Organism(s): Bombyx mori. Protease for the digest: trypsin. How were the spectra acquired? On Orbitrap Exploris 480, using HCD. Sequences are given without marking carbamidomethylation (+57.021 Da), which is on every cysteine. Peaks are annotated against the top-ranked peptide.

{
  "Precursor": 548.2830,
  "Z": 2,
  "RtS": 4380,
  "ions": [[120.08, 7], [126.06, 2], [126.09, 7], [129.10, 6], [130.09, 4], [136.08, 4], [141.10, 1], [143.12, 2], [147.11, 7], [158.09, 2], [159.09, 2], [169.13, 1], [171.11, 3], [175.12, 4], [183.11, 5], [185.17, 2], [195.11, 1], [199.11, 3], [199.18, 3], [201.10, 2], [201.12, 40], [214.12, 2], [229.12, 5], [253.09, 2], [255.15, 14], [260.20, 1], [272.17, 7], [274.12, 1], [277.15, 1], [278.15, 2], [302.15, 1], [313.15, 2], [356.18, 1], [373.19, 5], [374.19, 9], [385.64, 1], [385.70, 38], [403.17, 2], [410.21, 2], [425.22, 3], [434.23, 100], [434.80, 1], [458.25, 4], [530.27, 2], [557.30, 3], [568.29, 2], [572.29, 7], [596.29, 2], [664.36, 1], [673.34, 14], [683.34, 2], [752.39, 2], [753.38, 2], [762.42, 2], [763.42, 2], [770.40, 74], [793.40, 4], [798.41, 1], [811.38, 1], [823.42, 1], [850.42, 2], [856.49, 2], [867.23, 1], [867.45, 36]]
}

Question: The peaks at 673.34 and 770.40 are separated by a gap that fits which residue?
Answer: The spacing comes out at 97.06. That corresponds to proline (P), residue mass 97.05.

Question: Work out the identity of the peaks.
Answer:
mz,ion
175.12,y1+
272.17,y2+
458.25,y3+
572.29,y4+
673.34,y5+
770.40,y6+
385.70,y6++
867.45,y7+
434.23,y7++
229.12,b2+
158.09,y1-NH3+
255.15,y2-NH3+
752.39,y6-H2O+
850.42,y7-NH3+
425.22,y7-H2O++
201.12,a2+
171.11,int(PT-CO)
195.11,int(PP)
199.11,int(PT)
313.15,int(PTN)
410.21,int(PPTN)
596.29,int(PPTNW)
159.09,imm. W

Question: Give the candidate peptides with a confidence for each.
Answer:
- DLPPTNWPR (high)

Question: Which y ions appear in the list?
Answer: y1, y2, y3, y4, y5, y6 and y7.

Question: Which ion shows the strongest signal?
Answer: What appears at m/z 434.23 is y7++, namely the last 7 residues (PPTNWPR), charge 2+.

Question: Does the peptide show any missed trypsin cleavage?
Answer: None present.

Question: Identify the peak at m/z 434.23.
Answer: m/z 434.23 is due to y7++, that is, the last 7 residues (PPTNWPR), charge 2+.